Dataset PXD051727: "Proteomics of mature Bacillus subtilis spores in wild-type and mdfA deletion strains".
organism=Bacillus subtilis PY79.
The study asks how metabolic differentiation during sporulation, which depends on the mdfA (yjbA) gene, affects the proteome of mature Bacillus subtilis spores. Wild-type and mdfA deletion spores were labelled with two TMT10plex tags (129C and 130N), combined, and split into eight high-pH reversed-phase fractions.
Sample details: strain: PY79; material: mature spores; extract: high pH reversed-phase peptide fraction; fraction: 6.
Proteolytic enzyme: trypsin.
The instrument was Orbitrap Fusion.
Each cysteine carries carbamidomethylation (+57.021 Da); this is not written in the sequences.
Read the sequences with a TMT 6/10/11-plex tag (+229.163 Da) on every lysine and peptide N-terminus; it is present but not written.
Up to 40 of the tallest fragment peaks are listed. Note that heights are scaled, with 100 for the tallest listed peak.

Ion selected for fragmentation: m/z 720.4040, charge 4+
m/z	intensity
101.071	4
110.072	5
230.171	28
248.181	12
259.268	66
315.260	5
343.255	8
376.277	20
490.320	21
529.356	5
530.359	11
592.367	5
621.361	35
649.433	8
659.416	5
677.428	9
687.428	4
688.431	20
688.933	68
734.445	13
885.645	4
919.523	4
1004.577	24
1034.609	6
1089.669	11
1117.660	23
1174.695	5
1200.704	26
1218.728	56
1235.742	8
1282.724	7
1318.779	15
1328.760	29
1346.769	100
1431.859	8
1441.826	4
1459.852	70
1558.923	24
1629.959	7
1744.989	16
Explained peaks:
376.277  y1
490.320  y2
621.361  y3
734.445  y4
919.523  y6
1004.577  b5
1117.660  b6
1346.769  b8
1459.852  b9
1558.923  b10
1629.959  b11
1744.989  b12
1200.704  b7-H2O
1328.760  b8-H2O
1089.669  a6
1318.779  a8
1431.859  a9
101.071  Q immonium
230.171  intact tag
Suggested sequence: DKTSNITQLVADQSGQIMNK, probability 0.99
Mods: only the fixed ones | Molecular formula: C114[13C]12H215N30[15N]3O40S | Monoisotopic mass: 2877.5838 Da | Precursor mass error: +1.1 ppm | Explained intensity: 60% | Organism: Bacillus subtilis | Residues the ladder does not order: D1-N5, T7-Q8, Q13-S14, G15-Q16